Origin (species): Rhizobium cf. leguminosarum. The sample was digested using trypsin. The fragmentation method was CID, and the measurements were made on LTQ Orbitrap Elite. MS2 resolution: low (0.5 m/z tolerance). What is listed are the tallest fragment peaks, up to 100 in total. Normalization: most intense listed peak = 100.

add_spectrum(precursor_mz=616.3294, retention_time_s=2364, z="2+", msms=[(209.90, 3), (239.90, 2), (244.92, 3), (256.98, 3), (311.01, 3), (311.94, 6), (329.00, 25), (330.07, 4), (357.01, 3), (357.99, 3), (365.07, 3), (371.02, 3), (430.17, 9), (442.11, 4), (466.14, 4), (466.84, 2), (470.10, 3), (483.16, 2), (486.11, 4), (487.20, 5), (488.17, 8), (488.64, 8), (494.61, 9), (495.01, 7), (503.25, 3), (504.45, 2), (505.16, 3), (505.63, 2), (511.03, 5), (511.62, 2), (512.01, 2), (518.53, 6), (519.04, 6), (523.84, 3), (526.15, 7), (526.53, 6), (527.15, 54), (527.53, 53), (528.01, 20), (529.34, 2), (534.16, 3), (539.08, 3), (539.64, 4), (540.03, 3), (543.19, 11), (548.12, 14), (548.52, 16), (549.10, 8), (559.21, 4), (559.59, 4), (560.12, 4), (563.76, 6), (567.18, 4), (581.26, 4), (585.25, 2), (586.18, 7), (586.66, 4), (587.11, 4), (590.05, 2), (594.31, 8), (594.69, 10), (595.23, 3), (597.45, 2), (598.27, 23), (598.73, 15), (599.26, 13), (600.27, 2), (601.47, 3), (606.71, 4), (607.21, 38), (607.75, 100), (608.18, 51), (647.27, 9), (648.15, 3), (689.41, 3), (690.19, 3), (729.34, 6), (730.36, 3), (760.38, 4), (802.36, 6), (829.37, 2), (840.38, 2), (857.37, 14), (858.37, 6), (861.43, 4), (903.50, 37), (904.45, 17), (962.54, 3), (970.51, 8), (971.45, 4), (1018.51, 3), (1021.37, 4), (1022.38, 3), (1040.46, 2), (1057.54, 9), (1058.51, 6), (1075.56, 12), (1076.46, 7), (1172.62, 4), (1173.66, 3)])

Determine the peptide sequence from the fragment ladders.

A precursor at m/z 616.3294 with charge 2+ means a neutral mass of 1230.644 Da.

y ladder (C-terminus first), start = water + proton (19.018):
y ion 503.25: +484.23 = a gap, left open
y ion 689.41: +186.16 = W
y ion 802.36: +112.95 = L/I
y ion 903.50: +101.14 = T
y ion 1018.51: +115.01 = D
y ion 1075.56: +57.05 = G
Remainder from the last y ion to MH+: 156.09 = R

The b ladder begins at 1.007 (a proton) and is read from the N-terminus:
b ion 329.00: +327.99 = a gap, left open
b ion 430.17: +101.17 = T
b ion 543.19: +113.02 = L/I
b ion 729.34: +186.15 = W
b ion 857.37: +128.03 = K/Q
b ion 970.51: +113.14 = L/I
b ion 1057.54: +87.03 = S
The whole peptide (MH+ - H2O) lies 156.10 above the last b ion, matching R

With a calculated mass of 1230.647 Da, RGDTLWQISR is the matched peptide. These steps cannot tell L from I or K from Q.

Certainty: almost certain
Identified fragments: parent-NH3^2 (608.18) | parent-H2O^2 (607.21) | y7 (903.50) | b3 (329.00) | y7+i (904.45) | b7 (857.37) | y9 (1075.56) | b5 (543.19) | b9 (1057.54) | b4 (430.17) | b8 (970.51) | y9+i (1076.46) | b6 (729.34) | y6 (802.36) | b7+i (858.37) | b8+i (971.45) | y5 (689.41) | y4 (503.25) | y8 (1018.51) | b6+i (730.36) | b9-NH3 (1040.46) | b7-NH3 (840.38)